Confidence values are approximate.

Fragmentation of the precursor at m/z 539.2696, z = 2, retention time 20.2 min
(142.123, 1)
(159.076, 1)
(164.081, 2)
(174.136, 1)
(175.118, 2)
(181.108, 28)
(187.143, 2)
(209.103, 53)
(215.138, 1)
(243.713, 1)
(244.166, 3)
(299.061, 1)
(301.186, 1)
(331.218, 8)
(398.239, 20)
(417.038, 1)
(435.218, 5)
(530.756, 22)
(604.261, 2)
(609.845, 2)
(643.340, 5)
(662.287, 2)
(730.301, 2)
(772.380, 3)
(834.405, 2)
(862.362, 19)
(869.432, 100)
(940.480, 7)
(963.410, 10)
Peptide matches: {"HAPEGSTPGPK": "high"}
Calculated monoisotopic mass: 1076.5251 Da
Cleavages seen: 7 of 10
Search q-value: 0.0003
Neutral mass: 1076.525 Da
Peak annotations:
- y2, 244.166
- y3, 301.186
- y4, 398.239
- y7, 643.340
- y8, 772.380
- y9, 869.432
- y9++, 435.218
- y10, 940.480
- b2, 209.103
- b7-H2O, 662.287
- a2, 181.108
- parent-NH3++, 530.756

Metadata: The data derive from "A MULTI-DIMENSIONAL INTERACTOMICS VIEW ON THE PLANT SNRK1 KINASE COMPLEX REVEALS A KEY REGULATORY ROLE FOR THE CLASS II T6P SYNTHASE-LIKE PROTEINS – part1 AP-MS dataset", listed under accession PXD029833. The sample material stems from Arabidopsis thaliana. Digestion of the proteins employed trypsin.